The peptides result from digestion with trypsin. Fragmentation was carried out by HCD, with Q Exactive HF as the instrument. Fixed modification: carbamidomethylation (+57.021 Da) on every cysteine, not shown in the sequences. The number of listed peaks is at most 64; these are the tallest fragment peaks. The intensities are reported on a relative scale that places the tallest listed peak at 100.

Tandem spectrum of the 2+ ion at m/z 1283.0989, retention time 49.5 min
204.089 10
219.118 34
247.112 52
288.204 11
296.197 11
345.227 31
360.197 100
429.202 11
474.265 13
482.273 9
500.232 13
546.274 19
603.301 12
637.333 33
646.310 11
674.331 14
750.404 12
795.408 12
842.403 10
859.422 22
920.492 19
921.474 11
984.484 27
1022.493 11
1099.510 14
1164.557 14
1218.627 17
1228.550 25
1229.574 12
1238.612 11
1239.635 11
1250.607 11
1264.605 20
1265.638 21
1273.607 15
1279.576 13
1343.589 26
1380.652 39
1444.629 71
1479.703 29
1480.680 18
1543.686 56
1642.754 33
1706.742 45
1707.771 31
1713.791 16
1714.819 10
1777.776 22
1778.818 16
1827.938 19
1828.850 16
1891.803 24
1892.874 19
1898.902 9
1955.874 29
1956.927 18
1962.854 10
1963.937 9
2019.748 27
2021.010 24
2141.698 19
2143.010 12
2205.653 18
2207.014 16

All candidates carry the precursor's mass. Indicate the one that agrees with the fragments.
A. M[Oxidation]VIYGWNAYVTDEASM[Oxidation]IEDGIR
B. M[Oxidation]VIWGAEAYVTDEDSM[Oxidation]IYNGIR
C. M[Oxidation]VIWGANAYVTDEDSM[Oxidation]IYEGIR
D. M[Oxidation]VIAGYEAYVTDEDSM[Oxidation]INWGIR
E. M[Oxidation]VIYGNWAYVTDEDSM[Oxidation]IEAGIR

Answer: C

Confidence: 99%
Matched peaks:
360.197 → b3
1444.629 → y12
1543.686 → y13
247.112 → b2
1706.742 → y14
219.118 → a2
1642.754 → y14-CH4SO
637.333 → y5
345.227 → y3
1479.703 → y13-CH4SO
984.484 → y8
1343.589 → y11
1228.550 → y10
1891.803 → y16
859.422 → b8
1777.776 → y15
546.274 → b4
1713.791 → y15-CH4SO
1164.557 → y10-CH4SO
674.331 → b6
1099.510 → y9
474.265 → y4
1279.576 → y11-CH4SO
603.301 → b5
750.404 → y6
296.197 → b3-CH4SO
288.204 → y2
1022.493 → b9
1962.854 → y17
842.403 → b8-NH3
482.273 → b4-CH4SO